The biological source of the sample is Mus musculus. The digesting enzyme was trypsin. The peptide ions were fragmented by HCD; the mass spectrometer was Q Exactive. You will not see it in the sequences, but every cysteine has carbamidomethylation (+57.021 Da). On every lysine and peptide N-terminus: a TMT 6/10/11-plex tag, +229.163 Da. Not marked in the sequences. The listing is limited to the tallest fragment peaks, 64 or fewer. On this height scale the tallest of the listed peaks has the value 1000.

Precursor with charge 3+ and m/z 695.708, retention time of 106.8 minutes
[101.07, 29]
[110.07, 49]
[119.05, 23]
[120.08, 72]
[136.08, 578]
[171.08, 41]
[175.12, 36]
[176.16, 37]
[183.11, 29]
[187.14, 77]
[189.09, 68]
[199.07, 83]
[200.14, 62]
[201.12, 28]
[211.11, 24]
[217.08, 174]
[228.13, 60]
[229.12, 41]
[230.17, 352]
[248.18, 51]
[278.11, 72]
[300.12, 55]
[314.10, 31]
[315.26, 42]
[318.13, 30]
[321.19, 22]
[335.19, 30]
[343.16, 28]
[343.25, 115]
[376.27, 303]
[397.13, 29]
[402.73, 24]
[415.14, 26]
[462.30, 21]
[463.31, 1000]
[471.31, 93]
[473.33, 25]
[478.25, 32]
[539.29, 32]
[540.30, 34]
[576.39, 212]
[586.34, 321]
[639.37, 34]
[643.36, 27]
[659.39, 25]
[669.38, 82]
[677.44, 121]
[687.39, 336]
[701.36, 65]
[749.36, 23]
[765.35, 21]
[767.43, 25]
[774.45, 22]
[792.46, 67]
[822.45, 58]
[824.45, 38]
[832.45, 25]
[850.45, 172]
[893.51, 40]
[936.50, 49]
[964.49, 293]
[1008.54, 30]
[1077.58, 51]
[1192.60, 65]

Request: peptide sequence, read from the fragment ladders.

Precursor m/z 695.708, charge 3+, neutral mass 2084.102 Da.

y series, C-terminal end first, starting from the mass of water plus a proton (19.018):
y1 376.27: +357.25 = K(+229.16)
y2 463.31: +87.04 = S
y3 576.39: +113.08 = L/I
y4 677.44: +101.05 = T
y5 792.46: +115.02 = possibly D
y6 893.51: +101.05 = T
y7 1008.54: +115.03 = D
Last y -> MH+ (whole peptide): 1076.57 = an unread stretch

b ions read from the N-terminal end; the starting point is a proton (1.007):
b1 343.25: +342.24 = L/I with the terminal +229.16
b2 471.31: +128.06 = Q
b3 586.34: +115.03 = D
b4 687.39: +101.05 = T
b5 850.45: +163.06 = Y
b6 964.49: +114.04 = N
b7 1077.58: +113.09 = L/I
b8 1192.60: +115.02 = D

Result: LQDTYNLDT(115.02 Da)TLSK, incomplete where a mass is shown. Mass does not tell L from I, so L stands for either.

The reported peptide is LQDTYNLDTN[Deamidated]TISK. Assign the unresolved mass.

115.02: N[Deamidated], 115.027 by calculation
Whole peptide: calculated 2084.104 Da, measured 2084.102.

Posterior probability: 0.99
Labelled peaks: {"imm Q": 101.07, "imm Y": 136.08, "int(IS-H2O)": 183.11, "int(DT-CO)": 189.09, "int(DT-H2O)": 199.07, "int(NL-CO)": 200.14, "int(IS)": 201.12, "int(DT)": 217.08, "int(NL)": 228.13, "int(LD)": 229.12, "whole tag": 230.17, "int(YN)": 278.11, "int(TN[Deamidated]T-H2O)": 300.12, "a_1": 315.26, "int(TN[Deamidated]T)": 318.13, "int(NLD)": 343.16, "b_1": 343.25, "y_1": 376.27, "y_2": 463.31, "b_2": 471.31, "y_3": 576.39, "b_3": 586.34, "a_4": 659.39, "b_4-H2O": 669.38, "y_4": 677.44, "b_4": 687.39, "y_5-H2O": 774.45, "y_5": 792.46, "a_5": 822.45, "b_5-H2O": 832.45, "b_5": 850.45, "y_6": 893.51, "a_6": 936.50, "b_6": 964.49, "y_7": 1008.54, "b_7": 1077.58, "b_8": 1192.60}